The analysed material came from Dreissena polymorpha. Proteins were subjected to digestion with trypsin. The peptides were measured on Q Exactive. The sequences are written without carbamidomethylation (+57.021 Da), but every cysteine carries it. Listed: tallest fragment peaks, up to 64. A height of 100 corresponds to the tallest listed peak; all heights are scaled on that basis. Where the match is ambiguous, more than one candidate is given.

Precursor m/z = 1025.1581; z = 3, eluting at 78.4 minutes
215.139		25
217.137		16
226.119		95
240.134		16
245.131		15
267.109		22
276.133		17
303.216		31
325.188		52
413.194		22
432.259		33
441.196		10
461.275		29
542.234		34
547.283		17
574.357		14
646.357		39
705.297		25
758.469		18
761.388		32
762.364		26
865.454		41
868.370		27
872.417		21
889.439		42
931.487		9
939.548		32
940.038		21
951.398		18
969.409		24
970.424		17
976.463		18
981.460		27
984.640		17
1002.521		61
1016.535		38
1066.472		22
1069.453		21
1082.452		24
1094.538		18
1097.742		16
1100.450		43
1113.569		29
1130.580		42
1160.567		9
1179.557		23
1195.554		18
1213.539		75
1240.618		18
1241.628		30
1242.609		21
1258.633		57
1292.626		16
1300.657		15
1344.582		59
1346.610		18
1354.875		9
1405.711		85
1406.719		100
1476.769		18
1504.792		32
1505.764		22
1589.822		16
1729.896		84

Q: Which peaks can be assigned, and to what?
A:
217.137: internal ML-28
226.119: internal PQ
245.131: internal ML
267.109: internal HE
276.133: b2
303.216: y2
325.188: internal PQV
413.194: b3
432.259: y3
542.234: b4
547.283: y4
646.357: y5
705.297: b5
761.388: y6
865.454: y14^2+
868.370: b6
872.417: y7-17
889.439: y7
951.398: b7-18
969.409: b7
1002.521: y8
1082.452: b8-18
1094.538: y18-18^2+
1100.450: b8
1113.569: y9-17
1130.580: y9
1213.539: b9
1240.618: y10-18
1241.628: y10-17
1258.633: y10
1344.582: b10
1405.711: y11
1406.719: y11 isotope
1504.792: y12
1729.896: y14

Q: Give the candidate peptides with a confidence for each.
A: FQHEYYTMLMPQVFQQLQDVDEKR (very high)

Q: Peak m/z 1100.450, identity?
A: Assignment for m/z 1100.450: b8, i.e. the first 8 residues (FQHEYYTM), charge 1+.

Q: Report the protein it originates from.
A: Formin-binding protein 1-like (DPMN_154553, A0A9D4FR11), residues 198 to 221.

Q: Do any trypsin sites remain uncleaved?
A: The chain stayed uncut after K23, which makes 1.